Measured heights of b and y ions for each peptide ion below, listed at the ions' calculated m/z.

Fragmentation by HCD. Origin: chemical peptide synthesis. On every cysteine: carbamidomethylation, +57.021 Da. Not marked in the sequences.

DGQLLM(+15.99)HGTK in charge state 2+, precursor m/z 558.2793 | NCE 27
147.113 [16] y1
173.056 [13] b2
248.160 [8] y2
301.114 [87] b3
305.182 [26] y3
351.684 [2] y6^2+
408.226 [8] y7^2+
414.198 [31] b4
442.241 [33] y4
472.255 [19] y8^2+
500.766 [77] y9^2+
527.282 [14] b5
589.276 [59] y5
674.318 [5] b6
702.360 [100] y6
811.377 [9] b7
815.444 [81] y7
868.398 [4] b8
969.446 [12] b9
1000.524 [2] y9

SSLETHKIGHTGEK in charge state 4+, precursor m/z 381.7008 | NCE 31
147.113 [65] y1
167.092 [12] y3^2+
175.071 [44] b2
333.177 [44] y3
369.868 [39] y10^3+
371.198 [13] y7^2+
434.225 [63] y4
435.246 [17] y8^2+
450.577 [32] y12^3+
503.775 [100] y9^2+
545.786 [16] b10^2+
554.299 [85] y10^2+
571.283 [15] y5
618.820 [73] y11^2+
628.305 [62] y6
741.389 [75] y7
869.484 [73] y8

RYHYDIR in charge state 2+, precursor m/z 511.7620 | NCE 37
175.119 [21] y1
288.203 [100] y2
320.172 [2] b2
352.180 [1] y5^2+
368.164 [9] b5^2+
457.231 [5] b3
566.293 [2] y4
620.294 [4] b4
703.352 [4] y5
735.321 [54] b5
866.416 [4] y6